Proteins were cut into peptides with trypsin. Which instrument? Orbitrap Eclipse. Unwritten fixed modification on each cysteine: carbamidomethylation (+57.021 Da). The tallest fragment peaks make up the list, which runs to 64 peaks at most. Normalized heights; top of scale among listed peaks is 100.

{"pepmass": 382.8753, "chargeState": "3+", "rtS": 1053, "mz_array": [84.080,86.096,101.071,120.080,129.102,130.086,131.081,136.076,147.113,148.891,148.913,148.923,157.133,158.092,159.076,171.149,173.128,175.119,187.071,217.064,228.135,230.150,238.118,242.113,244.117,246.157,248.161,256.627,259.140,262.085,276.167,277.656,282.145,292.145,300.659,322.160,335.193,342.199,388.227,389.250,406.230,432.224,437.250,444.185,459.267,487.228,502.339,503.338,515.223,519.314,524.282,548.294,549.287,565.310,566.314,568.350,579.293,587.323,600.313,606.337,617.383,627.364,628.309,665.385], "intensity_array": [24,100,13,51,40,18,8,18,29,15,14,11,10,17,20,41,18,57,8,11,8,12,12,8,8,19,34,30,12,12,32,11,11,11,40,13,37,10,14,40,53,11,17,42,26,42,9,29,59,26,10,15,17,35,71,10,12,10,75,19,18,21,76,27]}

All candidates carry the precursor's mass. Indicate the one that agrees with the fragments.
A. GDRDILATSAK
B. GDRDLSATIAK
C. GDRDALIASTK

Pick C, GDRDALIASTK. b and y ions that find a matching peak: 3 for A, 2 for B and 8 for C.

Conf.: 0.99
Annotated peaks: immonium K-NH3 (84.08), immonium L/I (86.10), y(1)-H2O (129.10), y(1)-NH3 (130.09), y(1) (147.11), y(2)-H2O (230.15), y(2) (248.16), y(3) (335.19), y(4) (406.23), b(4) (444.19), a(5) (487.23), b(5) (515.22), y(5) (519.31), a(6) (600.31), b(6) (628.31)